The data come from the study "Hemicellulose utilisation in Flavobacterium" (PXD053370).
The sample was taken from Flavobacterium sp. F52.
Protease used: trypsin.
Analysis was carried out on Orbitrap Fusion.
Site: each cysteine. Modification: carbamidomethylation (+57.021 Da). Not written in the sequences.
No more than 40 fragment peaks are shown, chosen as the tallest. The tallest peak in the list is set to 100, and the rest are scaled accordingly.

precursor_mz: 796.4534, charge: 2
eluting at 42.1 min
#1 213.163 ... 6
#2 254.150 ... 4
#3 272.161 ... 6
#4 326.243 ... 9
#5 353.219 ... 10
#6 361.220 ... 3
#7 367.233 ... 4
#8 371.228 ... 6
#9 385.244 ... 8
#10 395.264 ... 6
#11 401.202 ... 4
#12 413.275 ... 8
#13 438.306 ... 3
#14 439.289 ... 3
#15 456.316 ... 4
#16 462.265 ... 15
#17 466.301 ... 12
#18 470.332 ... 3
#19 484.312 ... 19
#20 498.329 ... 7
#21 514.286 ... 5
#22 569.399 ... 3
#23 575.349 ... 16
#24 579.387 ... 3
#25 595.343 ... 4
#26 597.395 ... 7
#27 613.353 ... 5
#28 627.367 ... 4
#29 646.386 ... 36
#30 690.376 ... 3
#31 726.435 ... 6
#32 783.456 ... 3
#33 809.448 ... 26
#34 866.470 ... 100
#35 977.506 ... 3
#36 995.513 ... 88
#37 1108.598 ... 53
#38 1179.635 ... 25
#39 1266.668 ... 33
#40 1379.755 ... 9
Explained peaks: y3 361.220, y4 462.265, y5 575.349, y6 646.386, y7 809.448, y8 866.470, y9 995.513, y10 1108.598, y11 1179.635, y12 1266.668, y13 1379.755, y13++ 690.376, b3 326.243, b4 413.275, b5 484.312, b6 597.395, b7 726.435, b8 783.456, y9-H2O 977.506, b4-H2O 395.264, b5-H2O 466.301, b6-H2O 579.387, a5 456.316, a6 569.399, int LSA-H2O 254.150, int LSA 272.161, int LLSA 385.244, int SALE 401.202
Top hit: VLLSALEGYAITSVR (secure, 99%)
Modifications: none
Calculated mass: 1590.8981 Da
Precursor mass error: -3.7 ppm
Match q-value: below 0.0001
Protein: DNA-directed RNA polymerase subunit alpha (rpoA, A0ABY0LZM3)
Order taken from the database: V1-L2, S13-R15